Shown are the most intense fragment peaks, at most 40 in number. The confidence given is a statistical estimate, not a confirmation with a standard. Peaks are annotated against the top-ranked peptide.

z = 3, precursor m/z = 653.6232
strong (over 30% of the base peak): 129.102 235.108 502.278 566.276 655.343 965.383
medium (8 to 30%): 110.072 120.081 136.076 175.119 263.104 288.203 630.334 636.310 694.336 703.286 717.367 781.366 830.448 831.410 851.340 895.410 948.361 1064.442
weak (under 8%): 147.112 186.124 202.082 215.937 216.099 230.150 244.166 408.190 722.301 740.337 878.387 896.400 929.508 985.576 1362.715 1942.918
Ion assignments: y1 175.119, y4 566.276, y5 694.336, y6 781.366, y7 895.410, b2 263.104, b6 722.301, b7 851.340, b8 965.383, b9 1064.442, y4-CH4SO 502.278, y5-CH4SO 630.334, y6-CH4SO 717.367, y7-CH4SO 831.410, y7-NH3 878.387, b8-NH3 948.361, a2 235.108, internal NS 202.082, internal SQ 216.099, internal TK 230.150, immonium F 120.081
Likeliest peptide: DFTKDDENVNSQPFM(ox)R
How sure: 95%
Also possible: DFTKDDENVNSQP(ox)FMR, probability 5%
Modified residues: oxidation on M15; Chemical formula: C82H123N23O31S; Calculated monoisotopic mass: 1957.8476 Da; Error: +0.1 ppm; Cleavages seen: 9 of 15; Precursor neutral mass: 1957.848 Da

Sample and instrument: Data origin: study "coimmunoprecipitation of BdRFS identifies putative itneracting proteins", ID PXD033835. Species of origin: Brachypodium distachyon. Sample details: material: leaf; health: healthy; extract: co-immunoprecipitation eluate, in-gel trypsin digest. Digestion was done with trypsin. The experiment used Q Exactive HF as its mass spectrometer. Note that fragments of known charge are reported as if singly charged.